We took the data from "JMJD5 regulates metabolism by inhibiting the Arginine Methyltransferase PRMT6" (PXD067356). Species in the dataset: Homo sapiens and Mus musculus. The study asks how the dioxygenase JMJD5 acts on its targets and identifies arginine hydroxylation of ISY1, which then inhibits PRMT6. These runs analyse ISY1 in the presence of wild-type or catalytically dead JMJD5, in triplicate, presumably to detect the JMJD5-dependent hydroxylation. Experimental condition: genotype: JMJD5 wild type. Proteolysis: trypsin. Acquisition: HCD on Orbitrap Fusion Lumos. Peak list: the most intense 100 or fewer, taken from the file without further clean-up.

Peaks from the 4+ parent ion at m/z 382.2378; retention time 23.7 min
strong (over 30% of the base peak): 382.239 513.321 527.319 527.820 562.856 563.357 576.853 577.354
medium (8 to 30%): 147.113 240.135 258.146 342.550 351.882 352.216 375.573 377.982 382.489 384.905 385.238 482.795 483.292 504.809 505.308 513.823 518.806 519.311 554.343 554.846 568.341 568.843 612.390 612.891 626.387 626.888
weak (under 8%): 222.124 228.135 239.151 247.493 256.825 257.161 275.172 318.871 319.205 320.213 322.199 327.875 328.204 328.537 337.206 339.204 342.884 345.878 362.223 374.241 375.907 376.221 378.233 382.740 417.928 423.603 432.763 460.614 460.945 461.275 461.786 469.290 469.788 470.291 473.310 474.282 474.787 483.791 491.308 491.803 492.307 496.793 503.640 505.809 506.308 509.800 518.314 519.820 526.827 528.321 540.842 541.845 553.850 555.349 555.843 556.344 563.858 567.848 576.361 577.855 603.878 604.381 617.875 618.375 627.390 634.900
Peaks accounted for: 147.113 is y1 +K, 275.172 is y2 +Q, 374.241 is y3 +V, 473.310 is y4 +V, 320.213 is b5++, 256.825 is b6+++ +E, 491.803 is b8++ +LT, 328.204 is b8+++, 527.319 is b9++ +A, 351.882 is b9+++, 576.853 is b10++ +V, 384.905 is b10+++, 626.387 is b11++ +V, 417.928 is b11+++, 460.614 is b12+++ +Q, 257.161 is y2-H2O, 258.146 is y2-NH3, 376.221 is b6-NH3++, 432.763 is b7-NH3++, 482.795 is b8-H2O++, 518.314 is b9-H2O++, 518.806 is b9-NH3++, 567.848 is b10-H2O++, 568.341 is b10-NH3++, 617.875 is b11-NH3++, 377.982 is prec-NH3++++, 382.239 is prec++++, 228.135 is int. VQ, 328.537 is b8+++ isotope, 352.216 is b9+++ isotope, 378.233 is prec-NH3++++ isotope, 382.489 is prec++++ isotope, 382.740 is prec++++ 2nd isotope, 385.238 is b10+++ isotope, 460.945 is b12+++ isotope, 461.275 is b12+++ 2nd isotope, 492.307 is b8++ isotope, 519.311 is b9-NH3++ isotope, 527.820 is b9++ isotope, 528.321 is b9++ 2nd isotope, 568.843 is b10-NH3++ isotope, 577.354 is b10++ isotope, 577.855 is b10++ 2nd isotope, 618.375 is b11-NH3++ isotope, 626.888 is b11++ isotope, 627.390 is b11++ 2nd isotope
Peptide call: GRRIRELTAVVQK
Confidence: very high, 99%
Other candidates: -
PTMs: none; Formula: C65H120N24O18; Theoretical neutral mass: 1524.9212 Da; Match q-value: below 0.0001; Precursor neutral mass: 1524.922 Da; Order not shown by the fragments: G1-R5, L7-T8